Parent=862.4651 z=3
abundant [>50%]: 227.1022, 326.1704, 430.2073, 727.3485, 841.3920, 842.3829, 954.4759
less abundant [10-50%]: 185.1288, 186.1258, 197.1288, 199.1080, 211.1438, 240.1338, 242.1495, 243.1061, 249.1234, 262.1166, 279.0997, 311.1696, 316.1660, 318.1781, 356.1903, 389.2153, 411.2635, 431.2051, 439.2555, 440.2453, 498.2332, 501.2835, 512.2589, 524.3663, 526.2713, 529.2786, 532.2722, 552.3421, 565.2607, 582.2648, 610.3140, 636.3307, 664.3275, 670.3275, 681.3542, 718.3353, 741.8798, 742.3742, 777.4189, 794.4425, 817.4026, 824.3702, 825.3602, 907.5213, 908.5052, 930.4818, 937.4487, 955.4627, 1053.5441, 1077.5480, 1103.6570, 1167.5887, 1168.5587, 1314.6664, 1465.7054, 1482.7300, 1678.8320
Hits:
  LAGNPEVILPVPAFNVINGGSHAGNK: 99%
Formula: C116H185N33O34 | Theoretical neutral mass: 2584.3762 Da | Matched intensity: 65% | Backbone bonds with an ion: 17 of 25 | Neutral mass: 2584.373 Da | Peptide ends: one end was not made by the enzyme
Assignments:
internal-PEV	326.1704
internal-PE	227.1022
internal-PAFN	430.2073
y8	727.3485
y9	841.3920
y10	954.4759
internal-PEVI	439.2555
internal-PAFNV	529.2786
b8	794.4425
b2	185.1288
b6-NH3	565.2607
b7-NH3	664.3275
b9	907.5213
internal-PAF	316.1660
y4	389.2153
internal-PEVIL	552.3421
y5	526.2713
b7	681.3542
b4	356.1903
y12	1167.5887
internal-FN	262.1166
y15++	741.8798
y9-NH3	824.3702
b11	1103.6570
internal-PV	197.1288
y15-NH3	1465.7054
y10-NH3	937.4487
b3	242.1495
internal-PE-CO	199.1080
y7	670.3275
y11	1053.5441
b8-NH3	777.4189
y3	318.1781
internal-LP	211.1438
y13	1314.6664

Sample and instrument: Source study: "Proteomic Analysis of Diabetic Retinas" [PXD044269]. The material is from Mus musculus. Conditions of this sample: strain: C57BL/6J; material: retina; extract: global proteome (no glycan enrichment). Proteolysis: trypsin. Acquisition: HCD on LTQ Orbitrap Velos.